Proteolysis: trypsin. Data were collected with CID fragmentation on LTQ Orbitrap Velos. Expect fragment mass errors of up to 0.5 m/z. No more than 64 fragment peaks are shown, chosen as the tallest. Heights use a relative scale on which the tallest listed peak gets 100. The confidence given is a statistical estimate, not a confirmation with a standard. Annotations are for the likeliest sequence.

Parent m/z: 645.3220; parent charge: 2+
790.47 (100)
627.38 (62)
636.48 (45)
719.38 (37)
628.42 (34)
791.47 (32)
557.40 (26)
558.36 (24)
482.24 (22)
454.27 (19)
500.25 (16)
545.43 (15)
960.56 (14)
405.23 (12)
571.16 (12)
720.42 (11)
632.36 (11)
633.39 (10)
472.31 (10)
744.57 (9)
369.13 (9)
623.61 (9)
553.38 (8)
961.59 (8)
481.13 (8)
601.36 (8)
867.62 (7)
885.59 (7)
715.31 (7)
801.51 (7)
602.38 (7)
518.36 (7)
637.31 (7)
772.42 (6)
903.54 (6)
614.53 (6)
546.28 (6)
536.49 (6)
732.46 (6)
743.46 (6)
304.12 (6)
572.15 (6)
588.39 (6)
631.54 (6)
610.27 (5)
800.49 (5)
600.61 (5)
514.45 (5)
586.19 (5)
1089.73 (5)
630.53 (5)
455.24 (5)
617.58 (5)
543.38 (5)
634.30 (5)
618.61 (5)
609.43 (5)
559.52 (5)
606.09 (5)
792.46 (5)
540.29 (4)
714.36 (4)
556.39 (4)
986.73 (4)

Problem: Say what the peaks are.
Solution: 304.12 [y2], 369.13 [b4-H2O], 405.23 [y3], 482.24 [b5-H2O], 500.25 [b5], 518.36 [y4], 545.43 [y10++], 571.16 [b6], 572.15 [b6 M+1], 632.36 [y5], 636.48 [prec-H2O++], 719.38 [y6], 720.42 [y6 M+1], 790.47 [y7], 791.47 [y7 M+1], 903.54 [y8], 960.56 [y9], 961.59 [y9 M+1]

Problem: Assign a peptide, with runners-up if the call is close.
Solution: EAEGIASNITER
Est. probability: 0.99
Not ruled out: none

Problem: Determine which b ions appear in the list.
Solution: b5 and b6.

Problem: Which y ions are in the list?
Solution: y2, y3, y4, y5, y6, y7, y8, y9 and y10.

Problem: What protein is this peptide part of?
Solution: Cell division protein FtsZ 2 (ftsZ2, D4GSH7), residues 292 to 303.

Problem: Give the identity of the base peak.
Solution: mz=790.47; ion=y7; description=the last 7 residues (ASNITER), charge 1+